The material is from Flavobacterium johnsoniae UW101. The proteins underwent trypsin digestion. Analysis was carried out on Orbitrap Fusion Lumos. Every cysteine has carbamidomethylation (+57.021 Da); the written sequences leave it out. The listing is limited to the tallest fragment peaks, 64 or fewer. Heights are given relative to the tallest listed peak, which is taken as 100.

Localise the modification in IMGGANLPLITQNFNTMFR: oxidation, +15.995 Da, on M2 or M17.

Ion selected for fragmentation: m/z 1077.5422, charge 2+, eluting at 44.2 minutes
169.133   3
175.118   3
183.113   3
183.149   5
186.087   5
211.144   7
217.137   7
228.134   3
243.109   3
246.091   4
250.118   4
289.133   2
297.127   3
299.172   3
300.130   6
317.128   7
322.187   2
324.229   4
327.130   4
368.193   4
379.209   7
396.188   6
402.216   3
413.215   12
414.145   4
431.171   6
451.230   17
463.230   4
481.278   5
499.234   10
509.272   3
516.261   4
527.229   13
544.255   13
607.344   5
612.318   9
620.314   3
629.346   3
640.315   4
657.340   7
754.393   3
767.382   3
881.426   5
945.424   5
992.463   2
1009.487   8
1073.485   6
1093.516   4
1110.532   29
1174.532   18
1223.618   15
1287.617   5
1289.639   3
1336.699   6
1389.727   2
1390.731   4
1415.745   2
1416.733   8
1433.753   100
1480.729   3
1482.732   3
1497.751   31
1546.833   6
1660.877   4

Site = M17; peptide = IMGGANLPLITQNFNTM[Oxidation]FR. b6 at 544.255, y9 at 1174.532 and y12 at 1497.751 can be explained by M17 but not by M2.

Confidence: 0.99
Annotation: [(1433.753, "y12-CH4SO"), (1497.751, "y12"), (1110.532, "y9-CH4SO"), (1174.532, "y9"), (1223.618, "y10-CH4SO"), (544.255, "b6"), (527.229, "b6-NH3"), (1009.487, "y8-CH4SO"), (657.340, "b7"), (217.137, "a2"), (317.128, "int MGGA"), (1336.699, "y11-CH4SO"), (1546.833, "y13-CH4SO"), (300.130, "int GGAN"), (1073.485, "y8"), (186.087, "int GGA"), (1287.617, "y10"), (945.424, "y7"), (881.426, "y7-CH4SO"), (1660.877, "y14-CH4SO"), (324.229, "int LPL"), (516.261, "a6"), (246.091, "int MGG"), (640.315, "b7-NH3"), (175.118, "y1"), (299.172, "int ANL"), (629.346, "a7"), (767.382, "y6-CH4SO"), (754.393, "b8"), (620.314, "y5-CH4SO"), (1480.729, "y12-NH3"), (243.109, "int GAN"), (322.187, "y2")]